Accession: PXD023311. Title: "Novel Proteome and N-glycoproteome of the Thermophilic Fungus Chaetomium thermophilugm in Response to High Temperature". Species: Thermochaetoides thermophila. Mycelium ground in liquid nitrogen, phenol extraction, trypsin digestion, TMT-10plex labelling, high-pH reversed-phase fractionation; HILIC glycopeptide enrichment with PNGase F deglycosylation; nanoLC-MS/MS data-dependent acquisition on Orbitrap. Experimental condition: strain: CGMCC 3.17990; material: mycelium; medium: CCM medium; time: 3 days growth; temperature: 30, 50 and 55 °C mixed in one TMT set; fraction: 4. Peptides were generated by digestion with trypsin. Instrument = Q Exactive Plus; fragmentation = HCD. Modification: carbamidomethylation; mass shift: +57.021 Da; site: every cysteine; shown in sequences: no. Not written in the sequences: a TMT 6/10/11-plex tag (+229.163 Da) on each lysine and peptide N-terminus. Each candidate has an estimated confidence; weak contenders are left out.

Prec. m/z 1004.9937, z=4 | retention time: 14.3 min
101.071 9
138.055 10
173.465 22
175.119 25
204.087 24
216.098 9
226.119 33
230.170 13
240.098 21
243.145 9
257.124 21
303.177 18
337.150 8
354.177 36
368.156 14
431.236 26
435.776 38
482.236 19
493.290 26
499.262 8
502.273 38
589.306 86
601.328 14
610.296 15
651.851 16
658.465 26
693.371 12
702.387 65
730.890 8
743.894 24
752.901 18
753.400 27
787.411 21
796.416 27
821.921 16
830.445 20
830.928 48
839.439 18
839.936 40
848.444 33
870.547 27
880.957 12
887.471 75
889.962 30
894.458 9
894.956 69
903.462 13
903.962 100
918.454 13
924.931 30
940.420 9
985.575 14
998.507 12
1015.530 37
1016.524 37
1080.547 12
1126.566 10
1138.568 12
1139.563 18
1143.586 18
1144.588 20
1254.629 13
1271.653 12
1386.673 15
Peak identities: 175.12 y1 +R | 303.18 y2 +Q | 431.24 y3 +Q | 502.27 y4 +A | 589.31 y5 +S | 702.39 y6 +L | 830.45 y7 +Q | 887.47 y8 +G | 1015.53 y9 +Q | 1143.59 y10 +Q | 1271.65 y11 +Q | 1386.67 y12 +D | 658.47 b2 +AK | 870.55 b4 +PN[Deamidated] | 435.78 b4++ | 985.58 b5 +D | 493.29 b5++ | 601.33 b7++ +SE | 651.85 b8++ +T | 752.90 b10++ +TT | 796.42 b11++ +S | 839.94 b12++ +S | 903.96 b13++ +Q | 1016.52 b15++ +PQ | 1080.55 b16++ +Q | 998.51 y9-NH3 | 499.26 y9-H2O++ | 1126.57 y10-NH3 | 1254.63 y11-NH3 | 693.37 b9-H2O++ | 743.89 b10-H2O++ | 787.41 b11-H2O++ | 830.93 b12-H2O++ | 894.96 b13-H2O++ | 216.10 internal SQ | 226.12 internal QP | 257.12 internal QQ | 354.18 internal QPQ | 482.24 internal QPQQ | 610.30 internal PQQQQ | 101.07 immonium Q | 230.17 intact tag | 753.40 b10++ 13C | 1144.59 y10 13C
Ranking:
- AKPN[Deamidated]DSETTTSSQPQQQQSQDQQQGQLSAQQR - 98%
Modified residues: deamidation on N4; Chemical formula: C156[13C]8H268N50[15N]2O65; Theoretical neutral mass: 4015.9473 Da; Precursor mass error: -0.4 ppm; Bond coverage: 23 of 31; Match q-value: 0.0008; From protein: Mitochondrial respiratory chain complexes assembly protein rca1-like protein (CTHT_0029080, G0S820); Position in protein: 170-201; Protein's organism: Chaetomium thermophilum; Measured neutral mass: 4015.946 Da